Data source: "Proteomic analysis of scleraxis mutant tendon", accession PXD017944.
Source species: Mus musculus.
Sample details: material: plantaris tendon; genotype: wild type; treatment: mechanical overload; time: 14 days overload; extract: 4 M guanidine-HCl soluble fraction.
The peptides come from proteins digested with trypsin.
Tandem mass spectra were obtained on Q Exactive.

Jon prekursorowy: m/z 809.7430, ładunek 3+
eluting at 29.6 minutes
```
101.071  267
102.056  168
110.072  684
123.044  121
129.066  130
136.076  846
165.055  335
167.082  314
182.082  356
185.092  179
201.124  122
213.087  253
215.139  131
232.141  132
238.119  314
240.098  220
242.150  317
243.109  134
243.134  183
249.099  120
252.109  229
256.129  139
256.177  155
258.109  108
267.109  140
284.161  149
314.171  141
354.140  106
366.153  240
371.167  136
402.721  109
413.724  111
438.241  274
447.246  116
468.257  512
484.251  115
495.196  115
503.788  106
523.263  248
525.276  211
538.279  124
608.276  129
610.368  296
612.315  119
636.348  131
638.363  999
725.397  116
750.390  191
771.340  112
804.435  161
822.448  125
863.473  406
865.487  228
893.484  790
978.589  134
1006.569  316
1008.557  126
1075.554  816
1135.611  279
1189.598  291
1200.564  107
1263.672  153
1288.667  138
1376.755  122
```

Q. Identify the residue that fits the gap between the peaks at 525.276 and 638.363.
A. The gap comes to 113.087. The residue that fits is leucine or isoleucine (L/I), residue mass 113.084.

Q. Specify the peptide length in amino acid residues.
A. A total of 21 residues.

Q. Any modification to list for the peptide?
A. No, there is none to report.

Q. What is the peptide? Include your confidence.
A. RVPDGLPSALEQLYLEHNNVY
Chance of being right: 90%
Other possibilities: none

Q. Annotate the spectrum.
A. y1 182.082; b2 256.177; b4 468.257; b5 525.276; b6 638.363; b8 822.448; b9 893.484; b9++ 447.246; b10 1006.569; b10++ 503.788; b11 1135.611; b12 1263.672; b13 1376.755; b8-H2O 804.435; b8-H2O++ 402.721; b9-H2O++ 438.241; a6 610.368; a9 865.487; int(PS-H2O) 167.082; int(PS) 185.092; int(PD) 213.087; int(LE-CO) 215.139; int(PSA-H2O) 238.119; int(EQ-H2O) 240.098; int(QL) 242.150; int(LE) 243.134; int(EH-H2O) 249.099; int(HN) 252.109; int(PSA) 256.129; int(EQ) 258.109; int(EH) 267.109; int(ALE) 314.171; int(HNN) 366.153; int(EHNN) 495.196; Imm-Q 101.071; Imm-E 102.056; Imm-H 110.072; Imm-Y 136.076

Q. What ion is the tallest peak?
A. m/z: 638.363 | Ion: b6 | Description: the first 6 residues (RVPDGL), charge 1+